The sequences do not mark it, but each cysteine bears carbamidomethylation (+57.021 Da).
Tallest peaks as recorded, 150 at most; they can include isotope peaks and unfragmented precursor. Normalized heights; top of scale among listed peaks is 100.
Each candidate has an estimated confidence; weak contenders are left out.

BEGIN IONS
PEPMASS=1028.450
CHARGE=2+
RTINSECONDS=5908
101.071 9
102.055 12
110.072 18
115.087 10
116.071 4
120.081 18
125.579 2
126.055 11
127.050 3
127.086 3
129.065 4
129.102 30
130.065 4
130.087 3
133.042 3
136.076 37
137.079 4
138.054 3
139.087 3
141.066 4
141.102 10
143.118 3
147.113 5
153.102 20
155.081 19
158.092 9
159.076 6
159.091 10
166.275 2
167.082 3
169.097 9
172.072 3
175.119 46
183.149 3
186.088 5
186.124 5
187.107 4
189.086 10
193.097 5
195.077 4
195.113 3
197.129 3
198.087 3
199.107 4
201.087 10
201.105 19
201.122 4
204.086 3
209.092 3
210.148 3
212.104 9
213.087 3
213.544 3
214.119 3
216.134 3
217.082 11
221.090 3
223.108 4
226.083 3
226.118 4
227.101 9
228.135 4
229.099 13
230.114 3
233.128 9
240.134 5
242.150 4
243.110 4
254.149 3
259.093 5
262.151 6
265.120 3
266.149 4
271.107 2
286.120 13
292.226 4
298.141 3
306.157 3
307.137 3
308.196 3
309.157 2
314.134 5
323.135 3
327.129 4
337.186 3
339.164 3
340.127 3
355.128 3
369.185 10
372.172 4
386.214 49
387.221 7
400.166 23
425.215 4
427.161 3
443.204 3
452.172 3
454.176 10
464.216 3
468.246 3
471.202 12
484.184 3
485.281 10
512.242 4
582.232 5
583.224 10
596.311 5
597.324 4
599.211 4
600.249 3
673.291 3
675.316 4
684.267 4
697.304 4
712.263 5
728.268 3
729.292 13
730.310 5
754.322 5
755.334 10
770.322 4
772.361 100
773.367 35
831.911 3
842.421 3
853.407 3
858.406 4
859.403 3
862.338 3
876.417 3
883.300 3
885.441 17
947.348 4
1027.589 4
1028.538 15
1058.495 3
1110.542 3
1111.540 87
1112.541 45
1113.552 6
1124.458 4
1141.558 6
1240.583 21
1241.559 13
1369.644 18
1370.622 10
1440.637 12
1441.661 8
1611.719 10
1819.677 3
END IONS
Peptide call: SEPMGNAEEPEIPYSYSR (99%)
Modified residues: none | Chemical formula: C88H130N22O33S | Calculated mass: 2054.8891 Da | Share of listed intensity explained: 42% | Protein: Zinc finger protein Aiolos (IKZF3, Q9UKT9) | Neutral mass: 2054.885 Da
Assignments: imm E 102.055, imm Y 136.076, imm Y 13C 137.079, y1-NH3 158.092, y1 175.119, a2 189.086, b2 217.082, int GNA 243.110, y2 262.151, int PMG 286.120, b3 314.134, int PMGN 400.166, y3 425.215, b4-H2O 427.161, int PMGNA 471.202, b5-H2O 484.184, y4 512.242, b6-NH3 599.211, y5 675.316, y6-NH3 755.334, y6 772.361, y6 13C 773.367, y7 885.441, y9 1111.540, y9 13C 1112.541, y9 13C2 1113.552, y10 1240.583, y14 1611.719

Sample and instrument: The sample comes from Homo sapiens. Conditions of this sample: material: peripheral blood mononuclear cells; treatment: untreated control; extract: nuclear proteins; method: Q Exactive LC-MS/MS. The proteins underwent trypsin digestion. For these spectra the fragmentation method was HCD.